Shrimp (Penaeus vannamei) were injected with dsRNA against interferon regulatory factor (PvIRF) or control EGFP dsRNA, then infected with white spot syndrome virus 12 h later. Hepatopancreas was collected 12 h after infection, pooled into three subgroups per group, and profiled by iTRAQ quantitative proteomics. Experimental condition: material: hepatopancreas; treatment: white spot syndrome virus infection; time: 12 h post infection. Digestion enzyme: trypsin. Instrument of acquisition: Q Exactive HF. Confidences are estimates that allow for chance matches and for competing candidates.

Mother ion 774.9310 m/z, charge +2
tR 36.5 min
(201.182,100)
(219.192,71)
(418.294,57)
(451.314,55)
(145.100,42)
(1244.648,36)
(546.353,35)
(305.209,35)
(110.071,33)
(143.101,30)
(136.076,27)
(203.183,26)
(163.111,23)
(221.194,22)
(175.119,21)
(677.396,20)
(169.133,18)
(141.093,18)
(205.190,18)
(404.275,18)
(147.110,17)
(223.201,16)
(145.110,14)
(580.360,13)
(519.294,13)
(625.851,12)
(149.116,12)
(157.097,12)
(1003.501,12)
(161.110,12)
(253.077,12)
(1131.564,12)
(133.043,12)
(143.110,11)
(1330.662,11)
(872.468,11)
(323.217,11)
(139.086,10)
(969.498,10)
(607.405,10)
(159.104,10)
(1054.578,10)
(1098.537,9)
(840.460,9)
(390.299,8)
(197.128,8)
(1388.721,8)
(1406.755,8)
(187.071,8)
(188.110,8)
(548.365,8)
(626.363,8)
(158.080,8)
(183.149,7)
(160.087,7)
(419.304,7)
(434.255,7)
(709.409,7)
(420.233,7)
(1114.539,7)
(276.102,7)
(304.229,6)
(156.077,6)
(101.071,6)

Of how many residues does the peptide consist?
A total of 7 residues.

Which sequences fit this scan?
[iTRAQ8plex]-LQMYEEK[iTRAQ8plex]
Estimated confidence: 99%

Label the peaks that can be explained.
101.071	immonium Q
136.076	immonium Y
390.299	a1
418.294	b1
451.314	y1
546.353	b2
580.360	y2
677.396	b3
709.409	y3
840.460	b4
872.468	y4
969.498	b5
1003.501	y5
1098.537	b6
1114.539	y6-NH3
1131.564	y6

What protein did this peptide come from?
c-Myc-binding protein (C7M84_007323, A0A3R7STD3), residues 39 to 45.

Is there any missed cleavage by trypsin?
None were missed.